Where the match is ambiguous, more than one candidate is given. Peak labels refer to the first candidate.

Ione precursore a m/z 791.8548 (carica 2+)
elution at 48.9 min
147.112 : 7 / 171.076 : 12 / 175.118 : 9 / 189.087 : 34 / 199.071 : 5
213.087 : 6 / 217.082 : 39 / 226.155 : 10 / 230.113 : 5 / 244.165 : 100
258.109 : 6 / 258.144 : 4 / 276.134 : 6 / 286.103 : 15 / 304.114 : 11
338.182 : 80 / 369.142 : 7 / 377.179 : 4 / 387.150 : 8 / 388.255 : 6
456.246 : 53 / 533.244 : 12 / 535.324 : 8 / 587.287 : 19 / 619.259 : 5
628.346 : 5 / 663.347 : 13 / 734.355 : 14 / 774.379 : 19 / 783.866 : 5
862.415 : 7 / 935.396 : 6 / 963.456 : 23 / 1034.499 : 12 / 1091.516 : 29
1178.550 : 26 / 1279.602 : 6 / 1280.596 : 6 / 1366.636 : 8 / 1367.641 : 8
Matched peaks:
147.11,y1
244.17,y2
456.25,y4
587.29,y5
734.36,y6
862.42,y7
963.46,y8
1034.50,y9
1091.52,y10
1178.55,y11
1279.60,y12
1366.64,y13
217.08,b2
304.11,b3
226.16,y2-H2O
199.07,b2-H2O
286.10,b3-H2O
387.15,b4-H2O
189.09,a2
213.09,internal PD
230.11,internal TQ
276.13,internal QF
377.18,internal TQF
1280.60,y12 isotope
1367.64,y13 isotope
Suggested sequence: SESTSGATQFMPDPK
Estimated confidence: 0.99
Mods: none
Mass error: -1.9 ppm
Matched intensity: 70%
Bonds covered: 12 of 14
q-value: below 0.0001
Protein match: MICOS complex subunit MIC27 (APOOL, Q6UXV4)
Neutral mass: 1581.695 Da

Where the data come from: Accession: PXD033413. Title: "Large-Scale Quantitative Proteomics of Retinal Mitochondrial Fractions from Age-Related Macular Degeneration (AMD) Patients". Biological source: Homo sapiens. Conditions of this sample: material: retinal pigment epithelium, organelle-enriched fraction; clinical group: no AMD (Minnesota Grading System stage 1). Protease used: trypsin. The experiment used Orbitrap Fusion Lumos as its mass spectrometer.